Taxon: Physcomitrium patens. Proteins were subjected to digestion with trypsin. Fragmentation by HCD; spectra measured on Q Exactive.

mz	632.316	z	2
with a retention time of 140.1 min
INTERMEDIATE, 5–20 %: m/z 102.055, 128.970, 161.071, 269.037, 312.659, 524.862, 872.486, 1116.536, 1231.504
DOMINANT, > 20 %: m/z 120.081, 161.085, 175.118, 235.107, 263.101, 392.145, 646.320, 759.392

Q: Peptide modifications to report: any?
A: Modifications to report: none.

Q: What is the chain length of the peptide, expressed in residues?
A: 10 residues in total.

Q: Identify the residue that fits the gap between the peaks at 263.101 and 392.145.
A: With a residue mass of 129.043, glutamate (E) matches the gap of 129.044.

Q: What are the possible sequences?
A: FDEIINELDR [near certain]

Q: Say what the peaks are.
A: 102.055 (imm(E)), 120.081 (imm(F)), 175.118 (y1), 235.107 (a2), 263.101 (b2), 392.145 (b3), 646.320 (y5), 759.392 (y6), 872.486 (y7), 1116.536 (y9)

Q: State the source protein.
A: Eukaryotic translation initiation factor 3 subunit L (PHYPA_031216, A9TY01), residues 518 to 527.

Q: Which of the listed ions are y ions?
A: y1, y5, y6, y7 and y9.

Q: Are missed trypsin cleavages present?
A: None present.

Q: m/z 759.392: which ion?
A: The annotation at m/z 759.392 is y6, which stands for the last 6 residues (INELDR), charge 1+.